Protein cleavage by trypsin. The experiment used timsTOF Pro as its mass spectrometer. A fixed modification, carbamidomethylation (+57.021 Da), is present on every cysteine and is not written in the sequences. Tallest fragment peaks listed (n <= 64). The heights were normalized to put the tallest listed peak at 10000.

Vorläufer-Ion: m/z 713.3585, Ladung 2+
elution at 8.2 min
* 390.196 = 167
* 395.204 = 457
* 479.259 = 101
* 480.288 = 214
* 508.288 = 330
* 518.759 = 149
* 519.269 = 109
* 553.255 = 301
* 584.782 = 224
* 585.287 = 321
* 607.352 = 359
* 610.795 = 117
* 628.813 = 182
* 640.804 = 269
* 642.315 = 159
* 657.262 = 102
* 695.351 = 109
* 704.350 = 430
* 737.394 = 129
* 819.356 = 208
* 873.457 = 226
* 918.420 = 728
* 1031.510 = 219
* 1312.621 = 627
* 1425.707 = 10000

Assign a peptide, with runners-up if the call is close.
IGSHIVEHYQDK 0.99

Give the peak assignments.
390.196 -> y_3, 395.204 -> b_4, 479.259 -> internal HIVE, 480.288 -> a_5, 508.288 -> b_5, 518.759 -> b_9 2+, 553.255 -> y_4, 584.782 -> y_9 2+, 585.287 -> y_9 2+ isotope, 607.352 -> b_6, 704.350 -> precursor-H2O 2+, 819.356 -> y_6, 873.457 -> b_8, 918.420 -> y_7, 1031.510 -> y_8, 1312.621 -> y_11, 1425.707 -> precursor